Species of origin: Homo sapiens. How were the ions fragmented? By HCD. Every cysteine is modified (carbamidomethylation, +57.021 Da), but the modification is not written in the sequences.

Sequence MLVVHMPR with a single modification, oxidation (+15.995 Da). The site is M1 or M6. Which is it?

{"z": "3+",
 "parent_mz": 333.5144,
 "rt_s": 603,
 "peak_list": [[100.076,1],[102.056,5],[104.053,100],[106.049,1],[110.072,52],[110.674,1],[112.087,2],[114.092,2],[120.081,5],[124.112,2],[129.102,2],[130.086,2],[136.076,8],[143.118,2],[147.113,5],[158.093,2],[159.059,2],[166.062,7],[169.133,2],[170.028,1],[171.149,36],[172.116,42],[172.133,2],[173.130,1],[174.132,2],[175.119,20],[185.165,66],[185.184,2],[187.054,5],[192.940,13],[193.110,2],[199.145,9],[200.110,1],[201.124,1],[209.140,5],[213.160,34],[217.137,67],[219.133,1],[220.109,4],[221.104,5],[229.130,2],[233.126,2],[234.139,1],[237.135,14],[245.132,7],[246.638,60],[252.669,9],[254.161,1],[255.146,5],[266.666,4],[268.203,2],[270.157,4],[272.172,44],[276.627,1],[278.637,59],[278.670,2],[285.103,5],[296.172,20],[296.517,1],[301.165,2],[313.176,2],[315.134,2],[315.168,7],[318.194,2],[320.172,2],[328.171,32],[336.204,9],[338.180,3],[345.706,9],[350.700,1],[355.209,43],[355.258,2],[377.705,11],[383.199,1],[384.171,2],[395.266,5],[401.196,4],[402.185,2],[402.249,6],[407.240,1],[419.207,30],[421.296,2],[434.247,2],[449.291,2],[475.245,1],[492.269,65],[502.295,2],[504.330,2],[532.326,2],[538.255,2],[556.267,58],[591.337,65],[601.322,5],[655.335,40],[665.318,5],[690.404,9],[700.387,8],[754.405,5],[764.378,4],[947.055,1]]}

The modification is located at M6, i.e. MLVVHM[Oxidation]PR. The signal assigned to y4^2 at 278.637, y4 at 556.267 and y5 at 655.335 is compatible with M6 and not with M1.

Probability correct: 99%
Peak identities: 175.119 -> y1; 272.172 -> y2; 419.207 -> y3; 556.267 -> y4; 278.637 -> y4^2; 655.335 -> y5; 328.171 -> y5^2; 754.405 -> y6; 377.705 -> y6^2; 434.247 -> y7^2; 245.132 -> b2; 158.093 -> y1-17; 254.161 -> y2-18; 255.146 -> y2-17; 355.209 -> y3-64; 401.196 -> y3-18; 402.185 -> y3-17; 492.269 -> y4-64; 538.255 -> y4-18; 246.638 -> y4-64^2; 591.337 -> y5-64; 296.172 -> y5-64^2; 690.404 -> y6-64; 345.706 -> y6-64^2; 402.249 -> y7-64^2; 217.137 -> a2; 171.149 -> int. VV-28; 185.165 -> int. LV-28; 199.145 -> int. VV; 209.140 -> int. VH-28; 213.160 -> int. LV; 237.135 -> int. VH; 285.103 -> int. HM[Oxidation]; 336.204 -> int. VVH; 384.171 -> int. VHM[Oxidation]; 449.291 -> int. LVVH; 104.053 -> M immonium; 110.072 -> H immonium; 112.087 -> R-17 immonium